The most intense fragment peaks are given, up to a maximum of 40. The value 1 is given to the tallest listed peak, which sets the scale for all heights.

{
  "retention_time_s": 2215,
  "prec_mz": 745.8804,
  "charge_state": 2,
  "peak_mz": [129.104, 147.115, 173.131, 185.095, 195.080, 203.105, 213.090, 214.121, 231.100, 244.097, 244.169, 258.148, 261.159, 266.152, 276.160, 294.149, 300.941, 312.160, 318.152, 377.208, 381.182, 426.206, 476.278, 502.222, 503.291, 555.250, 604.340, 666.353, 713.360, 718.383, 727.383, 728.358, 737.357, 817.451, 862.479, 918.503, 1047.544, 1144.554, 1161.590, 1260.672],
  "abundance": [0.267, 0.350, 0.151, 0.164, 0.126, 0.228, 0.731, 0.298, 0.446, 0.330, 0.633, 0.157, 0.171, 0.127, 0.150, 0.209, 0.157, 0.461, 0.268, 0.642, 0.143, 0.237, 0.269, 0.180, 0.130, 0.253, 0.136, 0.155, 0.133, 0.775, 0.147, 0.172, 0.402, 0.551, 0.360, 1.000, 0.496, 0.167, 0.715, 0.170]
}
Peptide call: ETVNETVNQVTEK [0.99]
Modified residues: none | Formula: C61H103N17O26 | Theoretical neutral mass: 1489.7260 Da | Mass error: +13.6 ppm | Cleavages seen: 11 of 12 | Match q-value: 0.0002 | Source protein: YvlB/LiaX N-terminal domain-containing protein (RAK27_08825, A0AAW9JT34) | Location: 52-64 | Species: Carnobacterium maltaromaticum | Precursor neutral mass: 1489.746 Da
Peak identities: y8+ = 918.503, y6+ = 718.383, b2-H2O+ = 213.090, y10+ = 1161.590, y3+ = 377.208, y7+ = 817.451, y9+ = 1047.544, b3-H2O+ = 312.160, b2+ = 231.100, y1+ = 147.115, internal NE = 244.097, internal VN = 214.121, y4+ = 476.278, y1-H2O+ = 129.104, b5-H2O+ = 555.250, b4-H2O+ = 426.206, a2+ = 203.105, y11+ = 1260.672, y10-NH3+ = 1144.554, y2-H2O+ = 258.148, y2+ = 276.160, y5+ = 604.340

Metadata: The sample: material: bacterial cells; medium: meat simulation medium; time: exponential growth phase. The proteins underwent trypsin digestion. The mass spectrometer used was Q Exactive HF-X, with HCD as the fragmentation method.